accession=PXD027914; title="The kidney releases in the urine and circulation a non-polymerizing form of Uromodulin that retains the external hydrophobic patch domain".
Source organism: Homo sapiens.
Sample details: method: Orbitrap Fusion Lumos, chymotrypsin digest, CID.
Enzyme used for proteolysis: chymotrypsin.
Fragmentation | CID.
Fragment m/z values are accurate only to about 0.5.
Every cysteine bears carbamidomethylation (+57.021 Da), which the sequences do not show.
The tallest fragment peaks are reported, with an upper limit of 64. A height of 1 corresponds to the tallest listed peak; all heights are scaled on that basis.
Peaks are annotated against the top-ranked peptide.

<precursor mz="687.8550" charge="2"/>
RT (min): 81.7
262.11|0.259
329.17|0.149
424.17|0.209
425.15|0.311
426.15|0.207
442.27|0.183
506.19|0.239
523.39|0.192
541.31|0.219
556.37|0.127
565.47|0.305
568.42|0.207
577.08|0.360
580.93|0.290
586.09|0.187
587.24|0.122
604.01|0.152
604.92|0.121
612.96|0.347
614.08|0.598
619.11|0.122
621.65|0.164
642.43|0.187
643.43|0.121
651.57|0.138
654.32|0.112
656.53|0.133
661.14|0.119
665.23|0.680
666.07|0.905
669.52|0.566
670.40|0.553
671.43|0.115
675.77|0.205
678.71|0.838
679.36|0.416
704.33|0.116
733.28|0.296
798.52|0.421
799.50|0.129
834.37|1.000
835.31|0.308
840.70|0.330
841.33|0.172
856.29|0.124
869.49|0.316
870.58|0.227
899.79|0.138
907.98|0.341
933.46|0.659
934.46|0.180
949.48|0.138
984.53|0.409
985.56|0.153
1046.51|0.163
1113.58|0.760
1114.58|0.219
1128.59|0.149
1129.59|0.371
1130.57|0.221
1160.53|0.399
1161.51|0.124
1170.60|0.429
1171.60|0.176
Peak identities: 262.11 = y(2), 329.17 = b(3), 424.17 = b(4)-H2O, 425.15 = b(4)-NH3, 442.27 = b(4), 506.19 = y(4), 523.39 = b(5)-H2O, 541.31 = b(5), 577.08 = y(5), 580.93 = y(10)++, 642.43 = b(6), 678.71 = prec-H2O++, 733.28 = y(6), 798.52 = b(7), 799.50 = b(7) isotope, 834.37 = y(7), 835.31 = y(7) isotope, 869.49 = b(8), 870.58 = b(8) isotope, 933.46 = y(8), 934.46 = y(8) isotope, 984.53 = b(9), 985.56 = b(9) isotope, 1046.51 = y(9), 1113.58 = b(10), 1114.58 = b(10) isotope, 1160.53 = y(10), 1161.51 = y(10) isotope, 1170.60 = b(11), 1171.60 = b(11) isotope
Match: TLNLVTRADEGW (firm)
Mods: none
Chemical formula: C60H95N17O20
Matched intensity: 53%
Species: Homo sapiens
Measured neutral mass: 1373.695 Da